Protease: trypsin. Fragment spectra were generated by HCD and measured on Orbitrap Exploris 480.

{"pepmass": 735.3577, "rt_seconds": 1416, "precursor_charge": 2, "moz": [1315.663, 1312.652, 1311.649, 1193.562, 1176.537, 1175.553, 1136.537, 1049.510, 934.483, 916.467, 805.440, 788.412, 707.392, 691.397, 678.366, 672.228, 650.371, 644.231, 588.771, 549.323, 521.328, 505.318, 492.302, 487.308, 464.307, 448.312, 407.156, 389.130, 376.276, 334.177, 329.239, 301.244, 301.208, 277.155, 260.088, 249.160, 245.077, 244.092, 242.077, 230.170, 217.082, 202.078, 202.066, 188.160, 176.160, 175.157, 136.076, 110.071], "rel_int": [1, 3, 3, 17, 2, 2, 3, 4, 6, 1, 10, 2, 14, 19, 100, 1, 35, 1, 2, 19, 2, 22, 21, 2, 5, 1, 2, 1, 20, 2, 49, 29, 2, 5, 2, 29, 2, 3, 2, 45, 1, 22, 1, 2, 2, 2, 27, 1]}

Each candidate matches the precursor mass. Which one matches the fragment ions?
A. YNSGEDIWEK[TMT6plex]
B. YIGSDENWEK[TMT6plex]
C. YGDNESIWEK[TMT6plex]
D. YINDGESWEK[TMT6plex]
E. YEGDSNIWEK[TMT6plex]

The answer is B. b and y ion matches: 3 for A, 10 for B, 3 for C, 5 for D and 3 for E.

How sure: near certain, 99%
Assignments:
- 136.076: imm Y
- 230.170: cleaved tag
- 242.077: internal-GSD-H2O
- 249.160: a2
- 260.088: internal-GSD
- 277.155: b2
- 334.177: b3
- 376.276: y1
- 389.130: internal-GSDE
- 487.308: y2-H2O
- 505.318: y2
- 588.771: y8-NH3^2+
- 691.397: y3
- 788.412: y4-NH3
- 805.440: y4
- 916.467: y5-H2O
- 934.483: y5
- 1049.510: y6
- 1136.537: y7
- 1175.553: y8-H2O
- 1176.537: y8-NH3
- 1193.562: y8